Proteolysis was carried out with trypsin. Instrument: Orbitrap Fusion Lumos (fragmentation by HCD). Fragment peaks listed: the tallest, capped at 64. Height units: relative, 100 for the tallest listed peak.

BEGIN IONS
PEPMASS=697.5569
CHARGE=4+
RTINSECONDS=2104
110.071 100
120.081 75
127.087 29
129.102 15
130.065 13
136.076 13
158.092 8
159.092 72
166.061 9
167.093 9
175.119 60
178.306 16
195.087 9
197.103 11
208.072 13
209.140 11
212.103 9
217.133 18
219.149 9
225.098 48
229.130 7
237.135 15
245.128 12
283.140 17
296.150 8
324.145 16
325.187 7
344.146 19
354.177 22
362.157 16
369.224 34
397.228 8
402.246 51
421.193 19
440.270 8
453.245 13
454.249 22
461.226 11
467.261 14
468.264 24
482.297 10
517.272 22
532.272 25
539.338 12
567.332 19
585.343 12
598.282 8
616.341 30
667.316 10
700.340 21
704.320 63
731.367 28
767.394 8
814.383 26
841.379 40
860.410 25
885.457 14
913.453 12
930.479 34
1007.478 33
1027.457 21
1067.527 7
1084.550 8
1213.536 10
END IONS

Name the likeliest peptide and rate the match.
1. SHHVHWHM(ox)DFPFWWHGDEIDR (0.90)
2. SHHVHWHMDFP(ox)FWWHGDEIDR (0.05)
The fragments leave the site open.

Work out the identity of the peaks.
110.071 immonium H
120.081 immonium F
159.092 immonium W
704.320 y6+
175.119 y1+
225.098 b2+
841.379 y7+
532.272 y4+
1027.457 y8+
421.193 y7++
344.146 b3-H2O+
217.133 int(FP-CO)
362.157 b3+
324.145 int(HW)
237.135 int(HV)
245.128 int(FP)
209.140 int(HV-CO)
461.226 b4+
197.103 a2+
1213.536 y9+
195.087 int(HG)
167.093 int(HG-CO)
158.092 y1-NH3+
598.282 b5+
296.150 int(HW-CO)

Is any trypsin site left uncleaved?
The peptide contains none.